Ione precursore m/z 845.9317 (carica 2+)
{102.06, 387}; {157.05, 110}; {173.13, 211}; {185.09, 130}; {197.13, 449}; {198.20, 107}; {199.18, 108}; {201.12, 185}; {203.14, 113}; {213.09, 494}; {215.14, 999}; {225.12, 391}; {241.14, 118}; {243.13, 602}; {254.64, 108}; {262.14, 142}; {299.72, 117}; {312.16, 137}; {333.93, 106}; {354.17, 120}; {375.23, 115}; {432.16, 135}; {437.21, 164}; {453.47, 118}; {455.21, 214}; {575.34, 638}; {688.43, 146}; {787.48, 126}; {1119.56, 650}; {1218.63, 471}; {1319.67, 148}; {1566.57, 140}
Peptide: ELETVCNDVLSLLDK [almost certain, 99%]
Calculated mass: 1689.8495 Da
Peak labels:
102.06	a1
173.13	internal-TV-CO
201.12	internal-TV
215.14	a2
225.12	b2-H2O
243.13	b2
262.14	y2
354.17	b3-H2O
375.23	y3
432.16	internal-VCND
455.21	b4-H2O
575.34	y5
688.43	y6
787.48	y7
1119.56	y10
1218.63	y11
1319.67	y12

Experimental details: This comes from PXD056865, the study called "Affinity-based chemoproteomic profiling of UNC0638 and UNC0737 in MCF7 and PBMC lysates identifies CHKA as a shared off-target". The biological material was derived from Homo sapiens. Affinity-based chemoproteomics was used to find protein targets of the G9a/GLP inhibitor UNC0638 and its inactive control UNC0737. A biotinylated UNC0638 analogue on streptavidin beads enriched binders from MCF7 or PBMC lysates pre-incubated with DMSO, UNC0638 or UNC0737 as competitors. The sample: strain: MCF7; material: whole cell lysate; extract: affinity pull-down on immobilised UNC0965 (biotinylated UNC0638). Proteins were subjected to digestion with trypsin. MS instrument: Q Exactive. Where isotope peaks gave a fragment's charge, it was converted to its singly charged m/z.